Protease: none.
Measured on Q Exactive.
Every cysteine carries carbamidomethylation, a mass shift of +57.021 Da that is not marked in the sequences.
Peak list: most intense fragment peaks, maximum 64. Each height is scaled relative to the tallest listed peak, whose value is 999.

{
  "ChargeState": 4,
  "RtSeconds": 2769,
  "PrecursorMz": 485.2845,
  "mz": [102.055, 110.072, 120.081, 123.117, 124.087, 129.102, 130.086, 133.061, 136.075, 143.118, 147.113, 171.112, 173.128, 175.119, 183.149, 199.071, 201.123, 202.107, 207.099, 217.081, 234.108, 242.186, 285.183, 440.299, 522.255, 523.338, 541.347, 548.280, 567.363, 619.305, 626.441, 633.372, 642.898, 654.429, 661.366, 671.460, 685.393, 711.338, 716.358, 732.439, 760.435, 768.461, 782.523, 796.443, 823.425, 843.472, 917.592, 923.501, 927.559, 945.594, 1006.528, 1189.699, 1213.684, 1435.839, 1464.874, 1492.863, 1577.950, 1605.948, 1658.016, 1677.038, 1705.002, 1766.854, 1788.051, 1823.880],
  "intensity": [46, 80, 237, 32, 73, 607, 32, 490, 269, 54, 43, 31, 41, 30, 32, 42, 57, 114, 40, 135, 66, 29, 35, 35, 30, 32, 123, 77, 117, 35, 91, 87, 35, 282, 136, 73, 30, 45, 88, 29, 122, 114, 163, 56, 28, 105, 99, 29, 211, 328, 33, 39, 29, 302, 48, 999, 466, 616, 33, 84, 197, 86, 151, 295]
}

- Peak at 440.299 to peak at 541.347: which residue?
  The residue matching the gap of 101.048 is threonine (T), residue mass 101.048.

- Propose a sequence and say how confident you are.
  RGILTLKYPIEHGIITN
Conf.: 0.99
Alternative assignments: none in contention

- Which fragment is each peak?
  y1+: 133.061
y2+: 234.108
b4+: 440.299
b5+: 541.347
b6+: 654.429
b7+: 782.523
b8+: 945.594
b15+: 1705.002
y2-NH3+: 217.081
b5-H2O+: 523.338
b16-H2O+: 1788.051
a8+: 917.592
imm E: 102.055
imm H: 110.072
imm Y: 136.075

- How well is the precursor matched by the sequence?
  With a calculated m/z of 485.2847, the error comes to -0.5 ppm.

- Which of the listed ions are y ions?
  y1 and y2.

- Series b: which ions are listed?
  b4, b5, b6, b7, b8 and b15.

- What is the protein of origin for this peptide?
  Actin, alpha skeletal muscle (Acta1, P68134), residues 64 to 80; number of other genes with the same peptide: 4.